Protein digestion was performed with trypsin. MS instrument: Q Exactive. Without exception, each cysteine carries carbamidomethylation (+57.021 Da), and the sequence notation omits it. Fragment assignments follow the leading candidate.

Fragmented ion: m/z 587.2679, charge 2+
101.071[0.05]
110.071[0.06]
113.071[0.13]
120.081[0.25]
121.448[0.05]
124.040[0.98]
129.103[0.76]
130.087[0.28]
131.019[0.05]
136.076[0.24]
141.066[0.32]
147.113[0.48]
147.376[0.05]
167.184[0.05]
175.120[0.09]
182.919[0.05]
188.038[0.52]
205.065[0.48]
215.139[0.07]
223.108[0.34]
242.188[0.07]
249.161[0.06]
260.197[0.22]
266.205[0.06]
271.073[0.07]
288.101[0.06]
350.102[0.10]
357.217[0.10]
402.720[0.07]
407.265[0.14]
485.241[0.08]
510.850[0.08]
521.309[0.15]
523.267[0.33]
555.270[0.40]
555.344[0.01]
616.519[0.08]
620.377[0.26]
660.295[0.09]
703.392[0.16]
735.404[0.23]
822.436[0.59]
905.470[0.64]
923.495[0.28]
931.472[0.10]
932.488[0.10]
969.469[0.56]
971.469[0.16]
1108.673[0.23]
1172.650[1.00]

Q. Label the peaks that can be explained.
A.
147.11,y1
260.20,y2
407.27,y3
521.31,y4
620.38,y5
735.40,y6
822.44,y7
969.47,y8
485.24,y8^2
205.07,b2
129.10,y1-H2O
130.09,y1-NH3
242.19,y2-H2O
402.72,y7-H2O^2
905.47,y8-CH4SO
141.07,b2-CH4SO
288.10,b3-CH4SO
555.27,p-CH4SO^2
350.10,internal M[Oxidation]SD
120.08,imm F

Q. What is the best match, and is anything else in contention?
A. GM[Oxidation]M[Oxidation]SDVNFLK, firm

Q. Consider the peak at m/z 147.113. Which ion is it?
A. mz=147.113; ion=y1; description=the last residue (K), charge 1+

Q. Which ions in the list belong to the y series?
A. y1, y2, y3, y4, y5, y6, y7 and y8.

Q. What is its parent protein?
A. Dynein-1, subspecies f (Dhc98D, Q9VAV5), residues 3798 to 3807; number of other genes with the same peptide: 1.